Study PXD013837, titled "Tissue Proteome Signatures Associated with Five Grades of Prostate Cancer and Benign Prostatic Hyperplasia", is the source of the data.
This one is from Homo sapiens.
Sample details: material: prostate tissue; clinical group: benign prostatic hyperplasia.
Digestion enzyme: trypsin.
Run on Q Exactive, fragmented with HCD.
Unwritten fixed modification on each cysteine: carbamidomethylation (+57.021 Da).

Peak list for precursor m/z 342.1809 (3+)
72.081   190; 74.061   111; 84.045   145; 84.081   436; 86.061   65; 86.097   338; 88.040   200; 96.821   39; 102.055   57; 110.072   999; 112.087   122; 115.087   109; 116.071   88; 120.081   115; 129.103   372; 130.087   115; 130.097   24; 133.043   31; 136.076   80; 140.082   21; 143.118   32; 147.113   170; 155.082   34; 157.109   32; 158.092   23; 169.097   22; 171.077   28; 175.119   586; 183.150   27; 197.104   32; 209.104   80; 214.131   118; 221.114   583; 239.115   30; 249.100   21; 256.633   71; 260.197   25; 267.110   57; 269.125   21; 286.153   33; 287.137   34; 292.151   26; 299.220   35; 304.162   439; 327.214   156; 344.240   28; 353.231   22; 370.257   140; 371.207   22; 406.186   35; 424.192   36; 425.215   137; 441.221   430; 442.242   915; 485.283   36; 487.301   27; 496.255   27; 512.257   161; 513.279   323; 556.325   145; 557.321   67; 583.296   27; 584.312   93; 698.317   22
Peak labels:
| m/z | ion |
|---|---|
| 175.119 | y1+ |
| 304.162 | y2+ |
| 441.221 | y3+ |
| 221.114 | y3++ |
| 512.257 | y4+ |
| 256.633 | y4++ |
| 583.296 | y5+ |
| 292.151 | y5++ |
| 698.317 | y6+ |
| 214.131 | b2+ |
| 327.214 | b3+ |
| 442.242 | b4+ |
| 513.279 | b5+ |
| 584.312 | b6+ |
| 157.109 | y1-H2O+ |
| 158.092 | y1-NH3+ |
| 286.153 | y2-H2O+ |
| 287.137 | y2-NH3+ |
| 424.192 | y3-NH3+ |
| 197.104 | b2-NH3+ |
| 425.215 | b4-NH3+ |
| 496.255 | b5-NH3+ |
| 299.220 | a3+ |
| 485.283 | a5+ |
| 556.325 | a6+ |
| 209.104 | int(AH) |
| 239.115 | int(HE-CO) |
| 249.100 | int(HE-H2O) |
| 267.110 | int(HE) |
| 84.045 | immonium E-H2O |
| 86.097 | immonium L/I |
| 88.040 | immonium D |
| 102.055 | immonium E |
| 110.072 | immonium H |
| 112.087 | immonium R-NH3 |
Possible identities:
#1 RGLDAAHER, 0.99
Molecular formula: C41H69N17O14 | Precursor error: -0.1 ppm | Bond coverage: 7 of 8 | Source protein: Synemin (SYNM, O15061) | Location: 142-150 | Protein's organism: Homo sapiens | Residues whose order the peaks leave open: R1-G2